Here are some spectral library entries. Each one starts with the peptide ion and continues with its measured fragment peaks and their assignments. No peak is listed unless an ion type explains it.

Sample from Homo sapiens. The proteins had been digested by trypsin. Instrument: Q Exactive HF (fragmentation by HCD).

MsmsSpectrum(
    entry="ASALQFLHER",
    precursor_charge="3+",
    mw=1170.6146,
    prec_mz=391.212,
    peaks=[(120.0808,100,"immonium F"),(131.0815,28,"a2"),(141.0655,5,"b2-H2O"),(159.0764,15,"b2"),(175.1190,16,"y1"),(212.1028,3,"b3-H2O"),(221.1145,6,"y3++"),(304.1619,5,"y2"),(406.2134,8,"y6-H2O++"),(406.7071,15,"y6-NH3++"),(441.2202,16,"y3"),(471.7613,5,"y7++"),(554.3057,14,"y4"),(701.3725,32,"y5"),(812.4041,7,"y6-NH3"),(829.4307,19,"y6")]
)
Probability correct: 0.99

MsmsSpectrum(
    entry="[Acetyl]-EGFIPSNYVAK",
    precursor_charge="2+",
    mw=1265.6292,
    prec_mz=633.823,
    peaks=[(120.0807,100,"immonium F"),(129.1022,16,"y1-H2O"),(130.0861,7,"y1-NH3"),(136.0756,9,"immonium Y"),(143.1176,4,"int(VA-CO)"),(147.1127,15,"y1"),(171.1124,4,"int(VA)"),(172.0604,17,"b1"),(177.1021,29,"int(GF-CO)"),(201.1233,7,"y2-NH3"),(205.0971,6,"int(GF)"),(229.0817,21,"b2"),(233.1646,10,"int(FI-CO)"),(261.1595,7,"int(FI)"),(263.1389,23,"int(YV)"),(299.1349,8,"int(PSN)"),(317.2182,4,"y3"),(348.1552,24,"a3"),(376.1499,24,"b3"),(389.7085,6,"y7++"),(462.1982,18,"int(PSNY)"),(561.2654,10,"int(PSNYV)"),(681.3577,6,"y6"),(778.4090,63,"y7"),(891.4937,11,"y8")]
)
Probability correct: 0.90